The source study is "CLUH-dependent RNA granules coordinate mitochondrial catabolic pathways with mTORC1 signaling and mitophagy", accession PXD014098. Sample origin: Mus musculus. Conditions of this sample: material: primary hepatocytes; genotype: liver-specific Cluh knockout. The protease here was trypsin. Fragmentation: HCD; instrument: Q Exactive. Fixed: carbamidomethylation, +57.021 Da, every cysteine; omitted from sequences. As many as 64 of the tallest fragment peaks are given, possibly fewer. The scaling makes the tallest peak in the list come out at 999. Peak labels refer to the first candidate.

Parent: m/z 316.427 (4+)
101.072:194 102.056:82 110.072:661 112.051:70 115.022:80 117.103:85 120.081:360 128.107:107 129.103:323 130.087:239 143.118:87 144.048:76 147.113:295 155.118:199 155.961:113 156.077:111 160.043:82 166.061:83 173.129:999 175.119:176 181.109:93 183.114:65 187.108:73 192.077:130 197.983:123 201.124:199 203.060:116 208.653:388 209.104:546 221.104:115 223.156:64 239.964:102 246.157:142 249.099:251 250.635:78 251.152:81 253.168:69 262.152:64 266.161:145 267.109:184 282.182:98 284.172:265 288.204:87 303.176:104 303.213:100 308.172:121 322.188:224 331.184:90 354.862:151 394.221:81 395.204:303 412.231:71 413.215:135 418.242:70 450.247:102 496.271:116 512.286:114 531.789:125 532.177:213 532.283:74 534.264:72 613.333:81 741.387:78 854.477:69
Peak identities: 101.072 imm Q | 110.072 imm H | 129.103 y1-H2O | 130.087 y1-NH3 | 147.113 y1 | 173.129 a2 | 183.114 b2-H2O | 201.124 b2 | 266.161 y2-H2O | 284.172 y2 | 308.172 internal VAH | 322.188 internal AHI | 331.184 y8 3+ | 354.862 y9 3+ | 395.204 y3-H2O | 413.215 y3 | 450.247 internal AHIQ | 496.271 y8 2+ | 512.286 y4 | 531.789 y9 2+ | 613.333 y5 | 741.387 y6 | 854.477 y7
Putative peptide: TVAHIQTVQ(deam)HK, fairly high, 90%
Modified residues: deamidation on Q9
Theoretical neutral mass: 1261.6779 Da
Cleavages seen: 9 of 10
Species: Mus musculus
Observed mass: 1261.679 Da
Residues whose order the peaks leave open: T1-V2